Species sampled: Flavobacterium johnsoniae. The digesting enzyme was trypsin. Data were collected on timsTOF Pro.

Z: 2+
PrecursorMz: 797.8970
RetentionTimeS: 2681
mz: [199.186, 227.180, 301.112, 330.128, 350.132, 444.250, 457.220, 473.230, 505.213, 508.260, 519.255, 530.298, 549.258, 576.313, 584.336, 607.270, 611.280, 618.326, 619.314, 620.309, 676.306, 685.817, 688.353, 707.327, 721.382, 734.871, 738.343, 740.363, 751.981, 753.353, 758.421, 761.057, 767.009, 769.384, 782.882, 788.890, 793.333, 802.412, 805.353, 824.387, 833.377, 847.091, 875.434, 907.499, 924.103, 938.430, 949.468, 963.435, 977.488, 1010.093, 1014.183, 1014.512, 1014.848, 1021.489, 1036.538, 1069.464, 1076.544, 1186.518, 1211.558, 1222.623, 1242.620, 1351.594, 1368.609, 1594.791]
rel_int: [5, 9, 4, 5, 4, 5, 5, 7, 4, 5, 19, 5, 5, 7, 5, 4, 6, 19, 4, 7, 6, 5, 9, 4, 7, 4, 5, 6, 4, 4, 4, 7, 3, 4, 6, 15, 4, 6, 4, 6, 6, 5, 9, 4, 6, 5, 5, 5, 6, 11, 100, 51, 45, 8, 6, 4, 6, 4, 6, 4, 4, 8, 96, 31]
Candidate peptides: {"LLFN[Deamidated]SGSWAVGTEGR": "weak"}
Observed mass: 1593.779 Da
Interpreted peaks:
519.255 y5
618.326 y6
875.434 y8
611.280 y12++
1368.609 y13
576.313 b5
977.488 b9
1076.544 b10
473.230 y9-NH3++
1351.594 y13-NH3
676.306 y13-NH3++
788.890 precursor-H2O++
1594.791 precursor